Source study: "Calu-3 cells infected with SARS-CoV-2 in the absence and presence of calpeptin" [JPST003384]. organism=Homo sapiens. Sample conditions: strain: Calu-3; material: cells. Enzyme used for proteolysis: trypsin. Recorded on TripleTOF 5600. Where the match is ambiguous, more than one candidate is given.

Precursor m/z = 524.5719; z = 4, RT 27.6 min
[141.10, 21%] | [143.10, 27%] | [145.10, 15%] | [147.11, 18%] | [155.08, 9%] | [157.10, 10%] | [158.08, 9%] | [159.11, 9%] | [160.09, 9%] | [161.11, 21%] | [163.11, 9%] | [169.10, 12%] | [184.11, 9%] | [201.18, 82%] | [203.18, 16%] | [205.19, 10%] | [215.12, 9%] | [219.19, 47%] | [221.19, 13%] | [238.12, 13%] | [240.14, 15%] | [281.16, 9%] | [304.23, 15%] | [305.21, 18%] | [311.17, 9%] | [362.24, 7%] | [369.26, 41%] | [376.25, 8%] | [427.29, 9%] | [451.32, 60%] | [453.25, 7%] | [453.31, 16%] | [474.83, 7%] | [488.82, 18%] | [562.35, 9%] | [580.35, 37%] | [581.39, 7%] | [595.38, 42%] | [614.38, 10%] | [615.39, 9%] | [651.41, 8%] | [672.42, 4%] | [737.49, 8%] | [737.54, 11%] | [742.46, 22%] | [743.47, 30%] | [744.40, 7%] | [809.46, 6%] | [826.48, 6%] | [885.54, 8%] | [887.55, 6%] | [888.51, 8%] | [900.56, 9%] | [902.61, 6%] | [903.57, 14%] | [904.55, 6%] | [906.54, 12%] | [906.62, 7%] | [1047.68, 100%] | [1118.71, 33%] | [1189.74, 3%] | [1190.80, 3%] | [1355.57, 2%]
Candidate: [+304.2054]-K[+304.2054]PAAAAAPGTAEK[+304.2054], confident, 99%
Chemical formula: C72[13C]21H159N24[15N]3O26 | Calculated monoisotopic mass: 2094.2565 Da | Precursor error: +0.9 ppm | Intensity explained: 42% | Cleavages seen: 11 of 12 | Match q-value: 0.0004 | Protein: Serpin H1 (SERPINH1, P50454) | Protein positions: 23-35 | Taxon: Homo sapiens
Annotation:
| m/z | ion |
|---|---|
| 451.32 | y1 |
| 580.35 | y2 |
| 651.41 | y3 |
| 809.46 | y5 |
| 369.26 | b1^2 |
| 453.31 | b3^2 |
| 488.82 | b4^2 |
| 1047.68 | b5 |
| 1118.71 | b6 |
| 1189.74 | b7 |
| 595.38 | b7^2 |
| 672.42 | b9^2 |
| 562.35 | y2-H2O |
| 888.51 | y6-H2O |
| 240.14 | internal PAA |
| 311.17 | internal PAAA |
| 453.25 | internal PAAAAA |
| 305.21 | intact tag |